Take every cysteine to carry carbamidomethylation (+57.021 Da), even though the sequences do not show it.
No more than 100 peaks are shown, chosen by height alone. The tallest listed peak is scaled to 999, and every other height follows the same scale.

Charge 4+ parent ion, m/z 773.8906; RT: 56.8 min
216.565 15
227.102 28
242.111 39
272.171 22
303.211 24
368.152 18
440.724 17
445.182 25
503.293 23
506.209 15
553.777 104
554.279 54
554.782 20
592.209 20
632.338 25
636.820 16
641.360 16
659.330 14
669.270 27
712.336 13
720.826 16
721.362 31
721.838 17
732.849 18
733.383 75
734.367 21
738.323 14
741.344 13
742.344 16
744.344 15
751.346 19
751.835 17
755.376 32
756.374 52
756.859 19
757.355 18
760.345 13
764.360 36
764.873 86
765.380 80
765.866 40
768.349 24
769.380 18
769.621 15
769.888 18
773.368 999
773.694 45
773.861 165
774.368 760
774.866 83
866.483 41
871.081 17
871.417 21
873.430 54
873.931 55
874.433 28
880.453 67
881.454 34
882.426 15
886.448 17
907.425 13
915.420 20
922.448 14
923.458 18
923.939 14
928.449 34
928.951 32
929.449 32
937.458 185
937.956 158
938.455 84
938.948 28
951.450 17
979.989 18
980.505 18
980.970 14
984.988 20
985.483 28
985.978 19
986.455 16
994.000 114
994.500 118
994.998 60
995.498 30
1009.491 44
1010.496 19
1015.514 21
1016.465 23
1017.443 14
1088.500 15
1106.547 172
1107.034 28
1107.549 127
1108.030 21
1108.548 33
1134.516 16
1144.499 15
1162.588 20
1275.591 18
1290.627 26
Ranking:
- (ac)-AQIQHTNQQCGRPLAQLPEFTEAEKR (confidence 40%)
Observed mass: 3091.533 Da
Fragment annotation: 227.102 internal PE, 242.111 b2, 303.211 y2, 440.724 y7^2+, 503.293 y4, 553.777 y9^2+, 554.279 y9^2+ 13C, 554.782 y9^2+ 13C2, 632.338 y5, 721.362 b6, 732.849 b12^2+, 733.383 y6, 769.380 precursor-18^4+, 769.621 precursor-17^4+, 873.430 b15^2+, 873.931 b15^2+ 13C, 874.433 b15^2+ 13C2, 880.453 y7, 881.454 y7 13C, 928.449 b16-18^2+, 928.951 b16-18^2+ 13C, 929.449 b16-18^2+ 13C2, 937.458 b16^2+, 937.956 b16^2+ 13C, 938.455 b16^2+ 13C2, 938.948 b16^2+ 13C3, 984.988 b17-18^2+, 985.483 b17-17^2+, 985.978 b17-17^2+ 13C, 994.000 b17^2+, 994.500 b17^2+ 13C, 994.998 b17^2+ 13C2, 995.498 b17^2+ 13C3, 1009.491 y8, 1010.496 y8 13C, 1106.547 y9, 1107.034 b19^2+, 1107.549 y9 13C, 1108.548 y9 13C2

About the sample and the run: The biological source of the sample is Mus musculus. Sample conditions: strain: C57BL/6; material: jejunum enterocytes. Cleaved with trypsin. Precursors were fragmented using HCD.